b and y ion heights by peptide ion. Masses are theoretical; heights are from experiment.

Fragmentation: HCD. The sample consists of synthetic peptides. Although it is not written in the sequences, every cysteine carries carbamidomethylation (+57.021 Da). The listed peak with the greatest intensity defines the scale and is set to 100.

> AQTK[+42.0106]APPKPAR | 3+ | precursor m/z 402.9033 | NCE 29
172.108	8 y3^2+
175.119	10 y1
200.103	24 b2
284.682	9 y5^2+
301.151	2 b3
333.208	94 y6^2+
343.209	71 y3
368.727	23 y7^2+
453.780	16 y8^2+
471.304	7 y4
504.303	55 y9^2+
542.293	2 b5
568.357	40 y5
665.409	100 y6
736.446	47 y7
906.552	2 y8

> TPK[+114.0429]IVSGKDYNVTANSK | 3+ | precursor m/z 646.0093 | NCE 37
147.113	34 y1
199.108	19 b2
234.145	54 y2
327.203	8 b5^2+
348.188	47 y3
419.225	46 y4
441.246	63 b3
463.277	3 b8^2+
520.273	100 y5
520.790	5 b9^2+
554.330	28 b4
570.288	6 y10^2+
598.799	6 y11^2+
602.322	14 b10^2+
619.341	51 y6
642.315	22 y12^2+
653.398	16 b5
659.344	8 b11^2+
691.849	17 y13^2+
708.878	4 b12^2+
733.384	42 y7
740.430	6 b6
748.391	13 y14^2+
797.452	6 b7
869.460	6 y15^2+
896.447	30 y8
925.547	3 b8
1011.474	33 y9
1040.573	6 b9
1196.591	8 y11
1283.623	10 y12
1382.691	3 y13

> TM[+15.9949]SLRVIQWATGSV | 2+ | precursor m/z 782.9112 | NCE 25
118.086	7 y1
205.118	30 y2
249.090	9 b2
262.140	20 y3
336.122	3 b3
363.187	56 y4
434.225	37 y5
473.263	20 b8^2+
566.303	45 b9^2+
601.821	62 b10^2+
605.308	8 b5
620.304	30 y6
652.345	59 b11^2+
680.856	17 b12^2+
704.376	12 b6
724.372	27 b13^2+
748.362	14 y7
817.460	52 b7
945.519	89 b8
1116.616	4 y10
1131.598	60 b9
1202.635	100 b10
1303.683	19 b11
1316.732	6 y12
1360.704	6 b12

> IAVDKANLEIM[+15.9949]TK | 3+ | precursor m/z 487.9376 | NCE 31
147.113	31 y1
185.128	53 b2
248.160	18 y2
284.197	1 b3
395.196	20 y3
508.280	25 y4
532.294	47 y9^2+
589.808	56 y10^2+
637.323	24 y5
639.342	98 y11^2+
674.861	100 y12^2+
712.399	6 b7
750.407	13 y6
864.450	26 y7
935.487	30 y8
954.525	2 b9
1063.582	3 y9
1178.609	5 y10

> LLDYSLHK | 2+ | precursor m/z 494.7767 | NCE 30
147.113	8 y1
227.175	22 b2
284.172	23 y2
324.179	1 y5^2+
342.202	9 b3
381.693	4 y6^2+
397.256	5 y3
438.235	12 y7^2+
484.288	11 y4
647.351	24 y5
762.378	100 y6
842.441	1 b7
875.462	28 y7